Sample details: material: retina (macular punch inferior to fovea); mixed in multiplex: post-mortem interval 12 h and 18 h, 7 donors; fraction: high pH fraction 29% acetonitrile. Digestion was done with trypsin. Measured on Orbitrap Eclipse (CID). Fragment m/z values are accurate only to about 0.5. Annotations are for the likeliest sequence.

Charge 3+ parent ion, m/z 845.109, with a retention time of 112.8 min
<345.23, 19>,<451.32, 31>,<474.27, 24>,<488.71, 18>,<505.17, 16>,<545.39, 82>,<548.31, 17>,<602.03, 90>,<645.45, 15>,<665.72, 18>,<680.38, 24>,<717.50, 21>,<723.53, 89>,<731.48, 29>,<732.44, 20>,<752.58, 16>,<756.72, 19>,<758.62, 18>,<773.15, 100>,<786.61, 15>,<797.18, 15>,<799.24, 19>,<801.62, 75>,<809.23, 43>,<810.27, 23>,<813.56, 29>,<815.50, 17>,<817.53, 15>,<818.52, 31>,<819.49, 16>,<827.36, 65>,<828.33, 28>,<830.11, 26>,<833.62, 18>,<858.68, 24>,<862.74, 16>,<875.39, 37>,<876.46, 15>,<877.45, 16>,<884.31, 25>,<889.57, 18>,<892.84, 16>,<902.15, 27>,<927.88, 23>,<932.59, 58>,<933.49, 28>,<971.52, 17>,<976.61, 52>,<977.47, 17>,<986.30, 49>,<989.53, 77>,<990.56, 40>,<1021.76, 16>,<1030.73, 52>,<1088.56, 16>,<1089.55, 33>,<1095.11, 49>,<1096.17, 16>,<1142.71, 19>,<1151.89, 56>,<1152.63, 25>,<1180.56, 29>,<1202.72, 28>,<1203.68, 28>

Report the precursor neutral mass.
2532.305 Da, the result of (m/z minus 1.00728) times 3.

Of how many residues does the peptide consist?
The peptide is 21 residues long.

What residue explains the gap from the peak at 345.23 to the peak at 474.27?
The gap amounts to 129.04; the matching residue is glutamate (E) at residue mass 129.04.

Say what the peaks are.
345.23 is y3 +LGR, 474.27 is y4 +E, 545.39 is y5 +A, 731.48 is y6 +W, 818.52 is y7 +S, 875.39 is y8 +G, 932.59 is y9 +G, 989.53 is y10 +G, 1088.56 is y11 +V, 1203.68 is y12 +D, 717.50 is b4, 877.45 is b5 +C(cam), 976.61 is b6 +V, 1089.55 is b7 +L, 1202.72 is b8 +L, 773.15 is b11^2 +QDV, 801.62 is b12^2 +G, 830.11 is b13^2 +G, 858.68 is b14^2 +G, 902.15 is b15^2 +S, 1030.73 is b17^2 +WA, 1095.11 is b18^2 +E, 1151.89 is b19^2 +L, 971.52 is y10-H2O, 986.30 is b16-H2O^2, 1021.76 is b17-H2O^2, 1142.71 is b19-H2O^2, 819.49 is y7 iso1, 876.46 is y8 iso1, 933.49 is y9 iso1, 977.47 is b6 iso1, 990.56 is y10 iso1

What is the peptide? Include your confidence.
(tmtpro)-SDPLC(cam)VLLQDVGGGSWAELGR 0.99

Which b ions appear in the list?
b4, b5, b6, b7, b8, b11, b12, b13, b14, b15, b17, b18 and b19.